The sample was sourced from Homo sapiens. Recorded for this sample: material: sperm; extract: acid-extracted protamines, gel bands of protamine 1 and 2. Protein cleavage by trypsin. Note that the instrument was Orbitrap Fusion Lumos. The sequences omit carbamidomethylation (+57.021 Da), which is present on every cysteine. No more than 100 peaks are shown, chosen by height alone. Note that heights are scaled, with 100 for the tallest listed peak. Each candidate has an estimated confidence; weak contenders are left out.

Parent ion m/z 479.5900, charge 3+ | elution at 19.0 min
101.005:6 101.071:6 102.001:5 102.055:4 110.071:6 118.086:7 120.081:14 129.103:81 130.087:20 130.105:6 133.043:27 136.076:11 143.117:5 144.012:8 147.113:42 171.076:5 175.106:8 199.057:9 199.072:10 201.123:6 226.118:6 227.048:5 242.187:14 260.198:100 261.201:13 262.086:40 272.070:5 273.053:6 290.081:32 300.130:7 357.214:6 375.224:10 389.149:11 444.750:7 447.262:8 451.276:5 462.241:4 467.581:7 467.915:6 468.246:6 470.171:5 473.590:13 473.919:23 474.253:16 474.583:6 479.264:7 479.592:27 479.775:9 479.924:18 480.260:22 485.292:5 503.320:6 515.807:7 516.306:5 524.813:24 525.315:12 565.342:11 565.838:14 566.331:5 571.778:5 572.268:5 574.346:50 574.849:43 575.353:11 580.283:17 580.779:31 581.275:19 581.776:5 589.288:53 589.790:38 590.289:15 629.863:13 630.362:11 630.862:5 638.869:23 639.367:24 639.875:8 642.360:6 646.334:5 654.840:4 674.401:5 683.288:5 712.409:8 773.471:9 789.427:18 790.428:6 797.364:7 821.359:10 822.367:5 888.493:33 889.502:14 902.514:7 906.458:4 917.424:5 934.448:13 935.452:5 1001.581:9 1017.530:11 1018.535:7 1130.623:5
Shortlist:
1) CEVFRELKDLK	almost certain, 99%
Mods: only the fixed ones
Elemental formula: C63H105N17O19S
Calculated monoisotopic mass: 1435.7493 Da
Precursor mass error: -0.8 ppm
Matched intensity: 74%
Bonds covered: 9 of 10
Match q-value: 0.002
From protein: Alpha-lactalbumin (LALBA, P00711)
Position in protein: 25-35
Taxon: Bos taurus
Precursor neutral mass: 1435.748 Da
Fragment ions:
102.06 immonium E
120.08 immonium F
129.10 y1-H2O
130.09 y1-NH3
130.11 y1-H2O 13C
133.04 a1
147.11 y1
242.19 y2-H2O
260.20 y2
261.20 y2 13C
262.09 a2
272.07 b2-H2O
290.08 b2
357.21 y3-H2O
375.22 y3
389.15 b3
451.28 y7++
473.59 p-H2O+++
473.92 p-NH3+++
474.25 p-NH3+++ 13C
474.58 p-NH3+++ 13C2
479.59 p+++
479.92 p+++ 13C
480.26 p+++ 13C2
503.32 y4
515.81 y8-H2O++
516.31 y8-H2O++ 13C
524.81 y8++
525.32 y8++ 13C
565.34 y9-H2O++
565.84 y9-NH3++
574.35 y9++
574.85 y9++ 13C
575.35 y9++ 13C2
580.28 b9-H2O++
580.78 b9-NH3++
581.28 b9-NH3++ 13C
581.78 b9-NH3++ 13C2
589.29 b9++
589.79 b9++ 13C
590.29 b9++ 13C2
629.86 y10-H2O++
630.36 y10-H2O++ 13C
630.86 y10-H2O++ 13C2
638.87 y10++
639.37 y10++ 13C
821.36 b6
822.37 b6 13C
906.46 a7
917.42 b7-NH3
934.45 b7
935.45 b7 13C